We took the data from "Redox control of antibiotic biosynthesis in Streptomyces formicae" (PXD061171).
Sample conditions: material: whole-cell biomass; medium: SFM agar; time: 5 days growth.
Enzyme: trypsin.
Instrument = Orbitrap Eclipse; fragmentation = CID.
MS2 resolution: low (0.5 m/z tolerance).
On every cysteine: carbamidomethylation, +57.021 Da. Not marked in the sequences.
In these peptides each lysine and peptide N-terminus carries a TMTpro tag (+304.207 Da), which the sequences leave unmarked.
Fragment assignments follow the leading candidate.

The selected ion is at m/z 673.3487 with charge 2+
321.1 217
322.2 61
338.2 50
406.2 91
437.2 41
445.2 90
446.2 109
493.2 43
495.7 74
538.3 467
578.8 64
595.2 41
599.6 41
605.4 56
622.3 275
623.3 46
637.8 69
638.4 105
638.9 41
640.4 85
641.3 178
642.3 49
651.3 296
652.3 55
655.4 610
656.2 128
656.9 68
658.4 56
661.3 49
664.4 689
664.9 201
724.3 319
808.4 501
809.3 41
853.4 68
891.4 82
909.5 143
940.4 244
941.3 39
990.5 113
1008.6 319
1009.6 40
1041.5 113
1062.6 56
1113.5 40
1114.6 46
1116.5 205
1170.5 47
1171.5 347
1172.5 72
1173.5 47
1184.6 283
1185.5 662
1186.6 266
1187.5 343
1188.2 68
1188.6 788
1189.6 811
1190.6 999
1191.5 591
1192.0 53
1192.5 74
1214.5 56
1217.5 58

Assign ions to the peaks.
338.2 -> y2 +YR; 437.2 -> y3 +V; 538.3 -> y4 +T; 724.3 -> y6 +GE; 853.4 -> y7 +E; 940.4 -> y8 +S; 406.2 -> b1 +T; 493.2 -> b2 +S; 622.3 -> b3 +E; 808.4 -> b5 +GE; 909.5 -> b6 +T; 1008.6 -> b7 +V; 1171.5 -> b8 +Y; 321.1 -> y2-NH3; 661.3 -> b4-H2O; 891.4 -> b6-H2O; 990.5 -> b7-H2O; 651.3 -> a4; 664.4 -> precursor-H2O²⁺; 623.3 -> b3+i; 809.3 -> b5+i; 941.3 -> y8+i; 1009.6 -> b7+i; 1172.5 -> b8+i

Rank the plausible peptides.
TSEGETVYR
Chance of being right: 99%

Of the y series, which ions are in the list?
y2, y3, y4, y6, y7 and y8.